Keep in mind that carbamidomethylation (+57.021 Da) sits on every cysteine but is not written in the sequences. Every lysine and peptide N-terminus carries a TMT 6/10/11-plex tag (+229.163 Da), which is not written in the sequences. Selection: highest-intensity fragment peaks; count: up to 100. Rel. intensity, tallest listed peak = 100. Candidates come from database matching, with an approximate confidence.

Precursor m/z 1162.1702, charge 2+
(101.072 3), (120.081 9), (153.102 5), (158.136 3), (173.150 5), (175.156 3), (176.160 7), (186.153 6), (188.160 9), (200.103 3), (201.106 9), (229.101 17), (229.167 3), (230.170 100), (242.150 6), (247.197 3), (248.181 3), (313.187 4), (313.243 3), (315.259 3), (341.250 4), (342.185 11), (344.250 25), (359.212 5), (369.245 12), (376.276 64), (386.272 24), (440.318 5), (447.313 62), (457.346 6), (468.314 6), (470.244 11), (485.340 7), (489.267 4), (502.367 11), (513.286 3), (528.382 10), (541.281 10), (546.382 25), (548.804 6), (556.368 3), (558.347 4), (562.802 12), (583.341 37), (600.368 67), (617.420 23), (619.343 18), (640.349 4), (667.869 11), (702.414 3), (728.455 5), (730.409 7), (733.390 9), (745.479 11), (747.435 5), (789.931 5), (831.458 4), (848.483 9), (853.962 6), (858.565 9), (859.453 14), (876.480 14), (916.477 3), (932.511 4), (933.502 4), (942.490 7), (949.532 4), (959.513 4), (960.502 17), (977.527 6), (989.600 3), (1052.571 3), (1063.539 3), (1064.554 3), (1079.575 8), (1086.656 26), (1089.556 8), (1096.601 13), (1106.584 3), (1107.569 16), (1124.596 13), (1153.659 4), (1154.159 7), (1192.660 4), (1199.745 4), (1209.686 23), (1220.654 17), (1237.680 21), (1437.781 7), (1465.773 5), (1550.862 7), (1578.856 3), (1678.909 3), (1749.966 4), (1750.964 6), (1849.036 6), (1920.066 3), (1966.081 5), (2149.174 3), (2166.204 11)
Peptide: RVDFETFLPMLQAVAK (confident, 99%)
Chemical formula: C102[13C]8H177N23[15N]2O27S | Calculated monoisotopic mass: 2322.3176 Da | Share of listed intensity explained: 77% | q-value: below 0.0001 | Organism: Mus musculus | Measured neutral mass: 2322.326 Da
Fragment matches: {"y1": 376.28, "y2": 447.31, "y3": 546.38, "y4": 617.42, "y5": 745.48, "y6": 858.57, "y7": 989.60, "y8": 1086.66, "y9": 1199.75, "b1": 386.27, "b2": 485.34, "b3": 600.37, "b4": 747.44, "b5": 876.48, "b6": 977.53, "b7": 1124.60, "b8": 1237.68, "b8++": 619.34, "b9++": 667.87, "b10": 1465.77, "b10++": 733.39, "b11": 1578.86, "b11++": 789.93, "b12++": 853.96, "y5-NH3": 728.46, "y15-H2O": 1920.07, "b2-NH3": 468.31, "b3-NH3": 583.34, "b4-NH3": 730.41, "b5-NH3": 859.45, "b6-H2O": 959.51, "b6-NH3": 960.50, "b7-H2O": 1106.58, "b7-NH3": 1107.57, "b8-NH3": 1220.65, "a2": 457.35, "a5": 848.48, "a6": 949.53, "a7": 1096.60, "a8": 1209.69, "a10": 1437.78, "a11": 1550.86, "precursor-NH3++": 1153.66, "internal QA": 200.10, "internal PM-CO": 201.11, "internal PM": 229.10, "internal LQ": 242.15, "internal LQA": 313.19, "internal LPM": 342.19, "internal PMLQ": 470.24, "internal PMLQA": 541.28, "internal PMLQAV": 640.35, "imm(Q)": 101.07, "imm(F)": 120.08, "tag ion": 230.17, "precursor-NH3++ isotope": 1154.16}

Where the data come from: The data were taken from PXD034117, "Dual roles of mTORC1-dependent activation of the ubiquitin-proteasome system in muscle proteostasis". Sample species: Mus musculus. Cleavage enzyme: trypsin. The instrument was Q Exactive HF.